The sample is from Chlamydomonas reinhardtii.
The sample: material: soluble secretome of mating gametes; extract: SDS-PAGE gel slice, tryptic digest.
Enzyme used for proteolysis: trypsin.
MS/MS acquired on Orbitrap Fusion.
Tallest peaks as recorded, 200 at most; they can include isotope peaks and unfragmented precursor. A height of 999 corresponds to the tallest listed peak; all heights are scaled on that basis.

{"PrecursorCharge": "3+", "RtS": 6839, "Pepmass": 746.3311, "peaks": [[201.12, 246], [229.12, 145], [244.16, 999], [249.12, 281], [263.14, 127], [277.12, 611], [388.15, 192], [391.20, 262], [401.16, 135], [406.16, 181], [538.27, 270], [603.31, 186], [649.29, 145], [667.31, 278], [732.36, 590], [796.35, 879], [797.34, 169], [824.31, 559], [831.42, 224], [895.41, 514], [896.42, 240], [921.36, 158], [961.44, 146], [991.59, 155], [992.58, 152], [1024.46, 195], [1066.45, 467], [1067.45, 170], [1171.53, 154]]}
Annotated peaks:
244.16	y2
391.20	y3
538.27	y4
667.31	y5
796.35	y6
895.41	y7
1024.46	y8
1171.53	y9
263.14	b2
824.31	b7
1066.45	b9
603.31	y5-CH4SO
649.29	y5-H2O
732.36	y6-CH4SO
831.42	y7-CH4SO
201.12	int. DL-CO
229.12	int. DL
249.12	int. EF-CO
277.12	int. EF
388.15	int. EFE-H2O
406.16	int. EFE
896.42	y7 isotope
1067.45	b9 isotope
Best hit: VYNQGM(ox)DLEFEVEEFM(ox)PK - 99%
Modifications: oxidation on M6 and oxidation on M16; Chemical formula: C99H145N21O34S2; Calculated monoisotopic mass: 2235.9704 Da; Precursor error: +0.5 ppm; Bond coverage: 10 of 17; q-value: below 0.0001; Species: Chlamydomonas reinhardtii; Precursor neutral mass: 2235.971 Da; Order taken from the database: V1-Y2, N3-D7, L8-E9, P17-K18